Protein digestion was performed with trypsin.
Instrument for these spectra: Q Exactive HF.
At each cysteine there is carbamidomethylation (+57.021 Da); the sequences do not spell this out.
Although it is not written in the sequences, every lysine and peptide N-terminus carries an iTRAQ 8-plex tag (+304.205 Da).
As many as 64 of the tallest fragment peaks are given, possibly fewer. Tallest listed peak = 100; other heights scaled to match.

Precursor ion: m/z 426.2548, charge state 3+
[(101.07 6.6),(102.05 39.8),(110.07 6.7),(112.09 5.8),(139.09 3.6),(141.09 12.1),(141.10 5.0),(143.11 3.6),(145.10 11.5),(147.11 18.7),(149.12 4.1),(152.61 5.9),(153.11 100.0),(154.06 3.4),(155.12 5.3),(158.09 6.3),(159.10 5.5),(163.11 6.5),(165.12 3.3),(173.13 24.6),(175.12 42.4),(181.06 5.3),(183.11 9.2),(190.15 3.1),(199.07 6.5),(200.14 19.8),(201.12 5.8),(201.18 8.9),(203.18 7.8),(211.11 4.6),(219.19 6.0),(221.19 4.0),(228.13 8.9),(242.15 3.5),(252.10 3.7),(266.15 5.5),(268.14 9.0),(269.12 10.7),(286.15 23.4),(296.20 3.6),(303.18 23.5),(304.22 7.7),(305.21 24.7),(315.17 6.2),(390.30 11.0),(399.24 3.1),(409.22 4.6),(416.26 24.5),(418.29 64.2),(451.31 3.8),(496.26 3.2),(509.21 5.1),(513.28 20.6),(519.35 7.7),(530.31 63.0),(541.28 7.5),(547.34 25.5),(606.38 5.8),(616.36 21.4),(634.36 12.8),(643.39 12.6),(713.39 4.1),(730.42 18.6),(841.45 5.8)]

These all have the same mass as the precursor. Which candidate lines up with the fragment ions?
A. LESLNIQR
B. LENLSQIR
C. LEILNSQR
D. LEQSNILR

Answer: A

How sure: firm, 99%
Fragment assignments: 101.07 Imm-Q, 102.05 Imm-E, 112.09 Imm-R-NH3, 158.09 y1-NH3, 173.13 internal-SL-CO, 175.12 y1, 183.11 internal-SL-H2O, 200.14 internal-LN-CO, 201.12 internal-SL, 228.13 internal-LN, 242.15 internal-IQ, 286.15 y2-NH3, 303.18 y2, 315.17 internal-SLN, 390.30 a1, 399.24 y3-NH3, 416.26 y3, 418.29 b1, 513.28 y4-NH3, 519.35 a2, 530.31 y4, 547.34 b2, 606.38 a3, 616.36 b3-H2O, 634.36 b3, 643.39 y5, 713.39 y6-NH3, 730.42 y6, 841.45 y7-H2O